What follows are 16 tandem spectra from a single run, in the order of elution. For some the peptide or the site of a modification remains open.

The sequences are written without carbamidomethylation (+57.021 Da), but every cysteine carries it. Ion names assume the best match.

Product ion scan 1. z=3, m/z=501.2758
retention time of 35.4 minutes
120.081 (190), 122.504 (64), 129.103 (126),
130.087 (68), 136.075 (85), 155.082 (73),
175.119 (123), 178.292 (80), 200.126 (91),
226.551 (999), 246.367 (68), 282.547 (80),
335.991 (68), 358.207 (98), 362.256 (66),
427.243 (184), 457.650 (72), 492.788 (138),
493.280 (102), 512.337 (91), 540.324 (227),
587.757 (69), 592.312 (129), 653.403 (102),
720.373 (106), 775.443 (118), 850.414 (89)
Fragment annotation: 358.207 -> y(4), 592.312 -> y(6), 720.373 -> y(7), 427.243 -> b(4), 540.324 -> b(5), 653.403 -> b(6), 129.103 -> y(1)-H2O, 130.087 -> y(1)-NH3, 120.081 -> Imm-F
Suggested sequence: GRNVIIEQSFGGPK
Estimated confidence: 0.90
Chemical formula: C66H108N20O20; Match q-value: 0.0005

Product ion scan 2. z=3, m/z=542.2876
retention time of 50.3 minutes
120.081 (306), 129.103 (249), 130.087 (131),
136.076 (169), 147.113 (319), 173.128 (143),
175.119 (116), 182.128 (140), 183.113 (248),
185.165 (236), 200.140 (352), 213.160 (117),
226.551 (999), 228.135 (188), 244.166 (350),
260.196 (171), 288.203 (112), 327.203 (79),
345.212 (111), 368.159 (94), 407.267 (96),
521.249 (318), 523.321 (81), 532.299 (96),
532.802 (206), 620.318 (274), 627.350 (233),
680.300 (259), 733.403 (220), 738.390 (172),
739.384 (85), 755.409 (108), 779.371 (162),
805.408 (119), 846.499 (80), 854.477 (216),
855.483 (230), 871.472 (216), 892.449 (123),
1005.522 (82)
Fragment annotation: 175.119 -> y(1), 521.249 -> y(5), 620.318 -> y(6), 733.403 -> y(7), 846.499 -> y(8), 680.300 -> b(6), 779.371 -> b(7), 892.449 -> b(8), 1005.522 -> b(9)
Suggested sequence: AHEVNEVILVGGMTR
Estimated confidence: 0.90
Chemical formula: C69H117N21O22S; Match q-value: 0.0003
Another precursor seems to contribute: QVVQGYFLK (2+, m/z 541.31): 147.113 -> y(1), 228.135 -> b(2), 260.196 -> y(2), 327.203 -> b(3), 407.267 -> y(3), 627.350 -> y(5), 755.409 -> y(6), 854.477 -> y(7)

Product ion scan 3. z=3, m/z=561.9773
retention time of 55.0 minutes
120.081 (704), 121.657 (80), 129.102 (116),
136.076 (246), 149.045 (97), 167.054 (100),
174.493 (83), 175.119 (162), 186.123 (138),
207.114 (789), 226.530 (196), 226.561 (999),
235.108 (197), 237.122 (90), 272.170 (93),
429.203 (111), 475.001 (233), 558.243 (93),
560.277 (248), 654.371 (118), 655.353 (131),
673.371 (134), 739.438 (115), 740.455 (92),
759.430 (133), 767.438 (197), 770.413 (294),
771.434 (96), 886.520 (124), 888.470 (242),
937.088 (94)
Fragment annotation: 175.119 -> y(1), 560.277 -> y(5), 770.413 -> y(7), 767.438 -> b(7), 655.353 -> y(6)-H2O, 120.081 -> Imm-F
Suggested sequence: GTERPIIFPLSNPSR
Estimated confidence: 0.90
Chemical formula: C75H122N22O22; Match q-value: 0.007

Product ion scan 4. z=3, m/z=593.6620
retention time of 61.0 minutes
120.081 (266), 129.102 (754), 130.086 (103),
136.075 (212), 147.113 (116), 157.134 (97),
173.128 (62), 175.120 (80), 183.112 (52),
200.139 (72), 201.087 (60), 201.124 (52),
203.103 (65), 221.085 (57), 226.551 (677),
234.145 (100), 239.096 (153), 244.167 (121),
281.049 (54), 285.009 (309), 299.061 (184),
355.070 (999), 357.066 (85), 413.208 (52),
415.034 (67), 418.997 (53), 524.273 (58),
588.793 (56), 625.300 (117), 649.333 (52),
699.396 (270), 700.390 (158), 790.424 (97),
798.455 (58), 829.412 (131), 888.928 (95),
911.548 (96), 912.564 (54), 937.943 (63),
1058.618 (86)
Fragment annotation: 175.120 -> y(1), 699.396 -> y(5), 798.455 -> y(6), 911.548 -> y(7), 1058.618 -> y(8), 790.424 -> y(13)++, 200.139 -> b(2), 183.112 -> b(2)-NH3, 120.081 -> Imm-F
Suggested sequence: AKPEGTHFLVPWLQR
Estimated confidence: 0.90
Chemical formula: C84H127N23O20; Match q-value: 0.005

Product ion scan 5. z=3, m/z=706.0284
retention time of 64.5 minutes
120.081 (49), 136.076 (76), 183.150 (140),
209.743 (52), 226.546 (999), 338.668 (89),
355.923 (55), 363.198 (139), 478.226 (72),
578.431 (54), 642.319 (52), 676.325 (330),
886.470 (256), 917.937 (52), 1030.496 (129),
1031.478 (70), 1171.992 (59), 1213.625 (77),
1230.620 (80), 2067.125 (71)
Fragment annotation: 363.198 -> y(3), 478.226 -> y(4), 676.325 -> y(6), 338.668 -> y(6)++, 886.470 -> y(8), 1030.496 -> b(10), 1230.620 -> b(12)
Suggested sequence: AGMSIGRIEDVTPIPTDSTR
Estimated confidence: 0.90
Chemical formula: C88H150N26O32S; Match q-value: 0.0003

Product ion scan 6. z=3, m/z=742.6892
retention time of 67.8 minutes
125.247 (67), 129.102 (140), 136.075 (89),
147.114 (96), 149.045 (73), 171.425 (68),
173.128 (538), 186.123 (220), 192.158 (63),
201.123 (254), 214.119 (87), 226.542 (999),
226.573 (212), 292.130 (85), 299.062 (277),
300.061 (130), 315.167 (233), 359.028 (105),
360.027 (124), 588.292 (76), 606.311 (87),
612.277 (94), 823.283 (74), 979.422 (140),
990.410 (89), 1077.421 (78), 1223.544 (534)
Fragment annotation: 147.114 -> y(1), 606.311 -> y(5), 979.422 -> y(8), 1223.544 -> y(10), 612.277 -> y(10)++, 201.123 -> b(2), 315.167 -> b(3), 129.102 -> y(1)-H2O, 173.128 -> a(2), 186.123 -> int VN-CO, 214.119 -> int VN, 292.130 -> int SFG
Suggested sequence: TVNVANSFGIPFEEDEKDSK
Estimated confidence: 0.90
Chemical formula: C97H148N24O36; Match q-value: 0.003

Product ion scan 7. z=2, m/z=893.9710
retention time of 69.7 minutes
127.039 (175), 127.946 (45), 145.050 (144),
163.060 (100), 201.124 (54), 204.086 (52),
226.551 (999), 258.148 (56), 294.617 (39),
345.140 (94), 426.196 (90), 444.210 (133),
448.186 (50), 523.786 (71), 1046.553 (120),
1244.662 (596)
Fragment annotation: 1046.553 -> y(9), 523.786 -> y(9)++, 1244.662 -> y(11), 201.124 -> b(2), 258.148 -> b(3), 444.210 -> b(5), 426.196 -> b(5)-H2O, 345.140 -> int TGAD
Suggested sequence: VTGADVPTPYAINLEAR
Estimated confidence: 0.90
Chemical formula: C79H127N21O26; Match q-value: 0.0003

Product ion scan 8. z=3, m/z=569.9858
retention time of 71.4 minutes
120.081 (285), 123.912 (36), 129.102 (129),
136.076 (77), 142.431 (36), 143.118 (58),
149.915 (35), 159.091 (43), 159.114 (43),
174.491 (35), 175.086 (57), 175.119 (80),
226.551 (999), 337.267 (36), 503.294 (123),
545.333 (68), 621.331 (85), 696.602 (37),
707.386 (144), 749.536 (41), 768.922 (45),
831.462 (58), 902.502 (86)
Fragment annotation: 175.119 -> y(1), 503.294 -> y(5), 707.386 -> y(7), 621.331 -> b(5), 831.462 -> b(7), 902.502 -> b(8), 120.081 -> Imm-F, 136.076 -> Imm-Y
Suggested sequence: KYTDIPLAVGFGVATR
Estimated confidence: 0.90
Chemical formula: C79H126N20O22; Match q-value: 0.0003

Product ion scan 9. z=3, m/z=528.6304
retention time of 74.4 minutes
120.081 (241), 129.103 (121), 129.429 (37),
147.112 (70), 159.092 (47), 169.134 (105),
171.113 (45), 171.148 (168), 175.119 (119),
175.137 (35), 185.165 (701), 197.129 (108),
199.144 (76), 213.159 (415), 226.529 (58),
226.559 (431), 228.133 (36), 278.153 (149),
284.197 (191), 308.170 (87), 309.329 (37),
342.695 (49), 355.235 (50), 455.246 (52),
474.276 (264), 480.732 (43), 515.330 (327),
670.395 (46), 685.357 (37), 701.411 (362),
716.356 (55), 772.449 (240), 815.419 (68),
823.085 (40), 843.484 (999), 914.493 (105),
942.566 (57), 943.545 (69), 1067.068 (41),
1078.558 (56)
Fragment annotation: 147.112 -> y(1), 278.153 -> y(2), 474.276 -> y(4), 670.395 -> y(6), 1078.558 -> y(9), 199.144 -> b(2), 914.493 -> b(8), 129.103 -> y(1)-H2O, 171.148 -> a(2), 120.081 -> Imm-F
Suggested sequence: VVGLHFFNPVPVMK
Estimated confidence: 0.90
Chemical formula: C77H118N18O16S; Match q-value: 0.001
Another precursor seems to contribute: LVAAWGGLLR (2+, m/z 528.32): 175.119 -> y(1), 213.159 -> b(2), 284.197 -> b(3), 355.235 -> b(4), 515.330 -> y(5), 701.411 -> y(6), 772.449 -> y(7), 843.484 -> y(8)

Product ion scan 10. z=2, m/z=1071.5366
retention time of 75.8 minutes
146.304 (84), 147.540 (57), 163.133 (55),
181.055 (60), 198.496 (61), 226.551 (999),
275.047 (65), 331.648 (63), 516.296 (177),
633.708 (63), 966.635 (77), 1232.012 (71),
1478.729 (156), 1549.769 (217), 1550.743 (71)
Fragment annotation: 516.296 -> y(4), 1478.729 -> y(14), 1549.769 -> y(15)
Suggested sequence: ATGSYIAGTNGYSNGIVPMLR
Estimated confidence: 0.60

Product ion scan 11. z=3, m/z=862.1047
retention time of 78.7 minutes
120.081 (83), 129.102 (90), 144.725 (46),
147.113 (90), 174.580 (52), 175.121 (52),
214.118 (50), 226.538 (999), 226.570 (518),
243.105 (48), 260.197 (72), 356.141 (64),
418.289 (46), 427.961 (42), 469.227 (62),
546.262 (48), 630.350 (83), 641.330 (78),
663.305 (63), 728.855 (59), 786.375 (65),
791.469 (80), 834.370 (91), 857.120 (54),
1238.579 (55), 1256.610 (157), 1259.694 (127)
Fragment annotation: 147.113 -> y(1), 260.197 -> y(2), 791.469 -> y(7), 1259.694 -> y(11), 630.350 -> y(11)++, 214.118 -> b(2), 834.370 -> b(7), 546.262 -> b(9)++, 1238.579 -> b(10), 663.305 -> b(11)++, 129.102 -> y(1)-H2O, 469.227 -> int PEEI, 120.081 -> Imm-F
Suggested sequence: VNYRGEDKEFSPEEISSMILLK
Estimated confidence: 0.90
Chemical formula: C114H182N28O38S; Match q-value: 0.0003

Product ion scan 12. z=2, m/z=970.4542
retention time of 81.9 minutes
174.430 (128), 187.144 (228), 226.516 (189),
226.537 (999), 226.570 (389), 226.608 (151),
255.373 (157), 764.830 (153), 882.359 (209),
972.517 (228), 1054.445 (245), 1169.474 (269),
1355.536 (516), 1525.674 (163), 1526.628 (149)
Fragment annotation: 882.359 -> y(7), 1054.445 -> y(9), 1169.474 -> y(10), 187.144 -> a(2)
Suggested sequence: TISLGLWDTAGQEDYDR
Estimated confidence: 0.90
Chemical formula: C84H126N22O31; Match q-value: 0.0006

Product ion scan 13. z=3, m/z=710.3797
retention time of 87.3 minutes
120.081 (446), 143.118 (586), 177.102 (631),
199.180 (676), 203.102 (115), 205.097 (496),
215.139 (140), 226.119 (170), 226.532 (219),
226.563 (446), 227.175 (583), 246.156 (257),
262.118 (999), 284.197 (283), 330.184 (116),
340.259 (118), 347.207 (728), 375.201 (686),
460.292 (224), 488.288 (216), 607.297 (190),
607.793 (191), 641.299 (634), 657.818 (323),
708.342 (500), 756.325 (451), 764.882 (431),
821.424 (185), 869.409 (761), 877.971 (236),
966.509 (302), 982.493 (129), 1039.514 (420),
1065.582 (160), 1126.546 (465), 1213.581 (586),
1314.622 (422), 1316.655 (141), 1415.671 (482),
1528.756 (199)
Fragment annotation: 246.156 -> y(2), 641.299 -> y(5), 756.325 -> y(6), 869.409 -> y(7), 982.493 -> y(8), 1039.514 -> y(9), 1126.546 -> y(10), 1213.581 -> y(11), 607.297 -> y(11)++, 1314.622 -> y(12), 657.818 -> y(12)++, 1415.671 -> y(13), 708.342 -> y(13)++, 1528.756 -> y(14), 764.882 -> y(14)++, 821.424 -> y(15)++, 205.097 -> b(2), 262.118 -> b(3), 375.201 -> b(4), 488.288 -> b(5), 877.971 -> b(17)++, 177.102 -> a(2), 347.207 -> a(4), 460.292 -> a(5), 199.180 -> int II-CO, 203.102 -> int TT, 215.139 -> int LT, 227.175 -> int II, 284.197 -> int GII, 340.259 -> int III, 120.081 -> Imm-F, 607.793 -> y(11)++ isotope
Suggested sequence: GFGIIILTTSSGILDHEEAR
Estimated confidence: 0.99
Chemical formula: C94H153N25O31; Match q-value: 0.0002

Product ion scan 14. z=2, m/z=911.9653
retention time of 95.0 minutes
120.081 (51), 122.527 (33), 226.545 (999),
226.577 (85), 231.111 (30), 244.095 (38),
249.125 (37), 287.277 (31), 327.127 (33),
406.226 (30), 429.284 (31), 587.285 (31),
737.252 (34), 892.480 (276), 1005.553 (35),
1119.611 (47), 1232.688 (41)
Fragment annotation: 406.226 -> y(4), 892.480 -> y(8), 1005.553 -> y(9), 1119.611 -> y(10), 1232.688 -> y(11), 249.125 -> a(2), 120.081 -> Imm-F
Suggested sequence: EFADQLNIPFLETSAK
Estimated confidence: 0.90
Chemical formula: C83H127N19O27; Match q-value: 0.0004

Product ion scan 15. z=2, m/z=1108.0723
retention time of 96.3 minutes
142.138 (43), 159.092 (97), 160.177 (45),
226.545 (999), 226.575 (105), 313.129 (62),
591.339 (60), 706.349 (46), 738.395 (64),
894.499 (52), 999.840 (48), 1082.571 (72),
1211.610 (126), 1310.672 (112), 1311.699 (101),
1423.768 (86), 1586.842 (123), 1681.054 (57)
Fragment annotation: 591.339 -> y(5), 738.395 -> y(6), 894.499 -> y(8), 1082.571 -> y(10), 1211.610 -> y(11), 1310.672 -> y(12), 1423.768 -> y(13), 1586.842 -> y(14), 313.129 -> b(3)-H2O, 159.092 -> Imm-W
Suggested sequence: WGSVGAAYIVESTGVFTTIEK
Estimated confidence: 0.90
Chemical formula: C102H155N23O32; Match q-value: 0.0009

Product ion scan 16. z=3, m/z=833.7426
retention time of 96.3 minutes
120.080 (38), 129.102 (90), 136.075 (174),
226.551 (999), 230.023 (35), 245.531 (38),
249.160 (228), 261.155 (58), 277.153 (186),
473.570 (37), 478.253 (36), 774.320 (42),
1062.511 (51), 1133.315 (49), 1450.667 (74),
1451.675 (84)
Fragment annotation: 261.155 -> y(2), 1450.667 -> y(12), 277.153 -> b(2), 1062.511 -> b(18)++, 129.102 -> y(1)-H2O, 249.160 -> a(2), 136.075 -> Imm-Y, 1451.675 -> y(12) isotope
Suggested sequence: YLVSQGCIKPLCDLLTMMDNK
Estimated confidence: 0.60

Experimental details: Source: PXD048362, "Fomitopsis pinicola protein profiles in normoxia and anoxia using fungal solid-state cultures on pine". Organism of origin: Fomitopsis pinicola. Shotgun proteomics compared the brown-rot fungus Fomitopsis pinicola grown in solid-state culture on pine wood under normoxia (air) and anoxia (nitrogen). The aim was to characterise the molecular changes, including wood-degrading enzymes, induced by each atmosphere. Proteins were cut into peptides with trypsin. Recorded on Orbitrap Exploris 480.